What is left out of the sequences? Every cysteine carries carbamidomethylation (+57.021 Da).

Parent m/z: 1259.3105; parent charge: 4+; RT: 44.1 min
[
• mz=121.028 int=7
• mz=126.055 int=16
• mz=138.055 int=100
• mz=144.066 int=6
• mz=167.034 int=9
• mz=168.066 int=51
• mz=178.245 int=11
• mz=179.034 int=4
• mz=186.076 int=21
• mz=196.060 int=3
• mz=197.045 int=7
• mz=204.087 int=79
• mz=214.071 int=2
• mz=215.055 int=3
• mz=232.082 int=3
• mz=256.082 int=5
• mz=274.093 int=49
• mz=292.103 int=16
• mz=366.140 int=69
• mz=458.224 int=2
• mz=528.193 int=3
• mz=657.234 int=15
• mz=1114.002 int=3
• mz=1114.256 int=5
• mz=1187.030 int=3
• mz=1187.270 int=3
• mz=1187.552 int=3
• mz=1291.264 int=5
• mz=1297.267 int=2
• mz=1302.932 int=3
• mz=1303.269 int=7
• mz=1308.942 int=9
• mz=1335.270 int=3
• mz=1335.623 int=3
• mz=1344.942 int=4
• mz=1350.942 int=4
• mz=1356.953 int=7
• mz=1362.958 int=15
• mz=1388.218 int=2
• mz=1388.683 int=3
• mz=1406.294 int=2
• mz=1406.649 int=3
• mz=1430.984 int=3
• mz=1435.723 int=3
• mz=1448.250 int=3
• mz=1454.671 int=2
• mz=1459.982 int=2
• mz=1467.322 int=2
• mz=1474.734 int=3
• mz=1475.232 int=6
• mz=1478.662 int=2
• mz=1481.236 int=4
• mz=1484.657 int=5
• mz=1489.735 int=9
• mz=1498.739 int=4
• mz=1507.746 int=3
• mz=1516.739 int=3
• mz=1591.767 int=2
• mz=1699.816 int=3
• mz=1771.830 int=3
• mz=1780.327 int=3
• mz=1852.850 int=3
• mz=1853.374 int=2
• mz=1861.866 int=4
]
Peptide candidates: unknown
Neutral mass: 5033.213 Da

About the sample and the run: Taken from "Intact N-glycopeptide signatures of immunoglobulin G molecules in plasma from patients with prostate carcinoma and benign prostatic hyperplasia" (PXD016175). This sample is of Homo sapiens origin. The sample: material: blood plasma, purified IgG; clinical group: prostate carcinoma; extract: HILIC N-glycopeptide enrichment. Cleavage enzyme: trypsin. Mass spectrometer: Orbitrap Fusion Lumos. Fragmentation method: HCD.